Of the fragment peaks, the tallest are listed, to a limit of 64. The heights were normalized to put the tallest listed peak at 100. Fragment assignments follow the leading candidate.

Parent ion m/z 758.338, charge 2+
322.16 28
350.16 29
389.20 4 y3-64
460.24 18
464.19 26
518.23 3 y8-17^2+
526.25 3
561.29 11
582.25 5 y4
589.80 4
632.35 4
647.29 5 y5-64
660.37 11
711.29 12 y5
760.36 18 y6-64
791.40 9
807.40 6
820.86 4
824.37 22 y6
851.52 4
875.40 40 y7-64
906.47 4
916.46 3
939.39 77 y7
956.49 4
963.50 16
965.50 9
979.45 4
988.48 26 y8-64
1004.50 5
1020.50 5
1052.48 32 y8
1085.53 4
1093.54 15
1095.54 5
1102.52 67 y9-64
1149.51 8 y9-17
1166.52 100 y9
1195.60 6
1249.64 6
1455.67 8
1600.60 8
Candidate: YWNIDLEEMM[Oxidation]R, 55%; else YWNIDLEEM[Oxidation]MR, 40%
The fragments leave the site open.
From protein: Small ribosomal subunit protein uS2c (rps2, P56797)
Protein positions: 5-15
Precursor neutral mass: 1514.661 Da

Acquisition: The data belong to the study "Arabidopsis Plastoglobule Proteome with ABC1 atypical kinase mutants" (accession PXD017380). The sample was sourced from Arabidopsis thaliana. Sample conditions: strain: Col-0; time: 2.5 weeks growth; medium: soil, 16 hour photoperiod. The proteins were cleaved with trypsin. Instrument for these spectra: Q Exactive.